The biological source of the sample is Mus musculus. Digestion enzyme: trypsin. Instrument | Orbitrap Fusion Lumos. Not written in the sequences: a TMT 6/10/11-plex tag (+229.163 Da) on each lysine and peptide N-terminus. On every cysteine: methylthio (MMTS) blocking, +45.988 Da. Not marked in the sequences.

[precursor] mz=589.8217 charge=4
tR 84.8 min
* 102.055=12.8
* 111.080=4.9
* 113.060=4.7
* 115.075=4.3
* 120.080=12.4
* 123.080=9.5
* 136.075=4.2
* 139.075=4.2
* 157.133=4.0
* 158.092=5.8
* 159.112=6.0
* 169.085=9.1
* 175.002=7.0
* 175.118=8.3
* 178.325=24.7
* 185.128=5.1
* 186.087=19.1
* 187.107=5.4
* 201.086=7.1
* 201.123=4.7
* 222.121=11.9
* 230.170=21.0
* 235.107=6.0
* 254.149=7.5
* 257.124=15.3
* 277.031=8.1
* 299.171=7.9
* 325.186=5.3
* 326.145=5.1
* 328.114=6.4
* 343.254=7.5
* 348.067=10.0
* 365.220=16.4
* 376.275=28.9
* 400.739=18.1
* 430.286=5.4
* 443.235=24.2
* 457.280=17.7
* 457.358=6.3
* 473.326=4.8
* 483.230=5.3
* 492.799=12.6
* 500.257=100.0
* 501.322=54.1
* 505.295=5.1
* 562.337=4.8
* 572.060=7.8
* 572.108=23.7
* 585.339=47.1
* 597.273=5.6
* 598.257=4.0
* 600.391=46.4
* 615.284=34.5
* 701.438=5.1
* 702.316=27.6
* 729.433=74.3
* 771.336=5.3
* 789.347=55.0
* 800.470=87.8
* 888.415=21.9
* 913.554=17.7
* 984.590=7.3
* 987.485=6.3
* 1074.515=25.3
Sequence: LSAVEAIANAISVVSSN(deam)GPGNR [99%]
Modified residues: deamidation on N17 | Molecular formula: C97[13C]4H171N28[15N]O35 | Calculated mass: 2355.2597 Da | Intensity explained: 70% | Protein: E3 ubiquitin-protein ligase UBR5 (Ubr5, Q80TP3) | Taxon: Mus musculus | Order taken from the database: N9-I11, P19-N21
Explained peaks: 175.118 [y1]; 443.235 [y4]; 222.121 [y4^2]; 500.257 [y5]; 615.284 [y6]; 702.316 [y7]; 789.347 [y8]; 888.415 [y9]; 987.485 [y10]; 1074.515 [y11]; 343.254 [b1]; 430.286 [b2]; 501.322 [b3]; 600.391 [b4]; 729.433 [b5]; 800.470 [b6]; 913.554 [b7]; 984.590 [b8]; 158.092 [y1-NH3]; 483.230 [y5-NH3]; 598.257 [y6-NH3]; 771.336 [y8-H2O]; 473.326 [a3]; 701.438 [a5]; 157.133 [int AI-CO]; 159.112 [int SV-CO]; 185.128 [int AI]; 186.087 [int AN]; 187.107 [int SV]; 201.086 [int EA]; 201.123 [int IS]; 257.124 [int ANA]; 299.171 [int IAN]; 326.145 [int GPGN]; 102.055 [immonium E]; 230.170 [whole tag]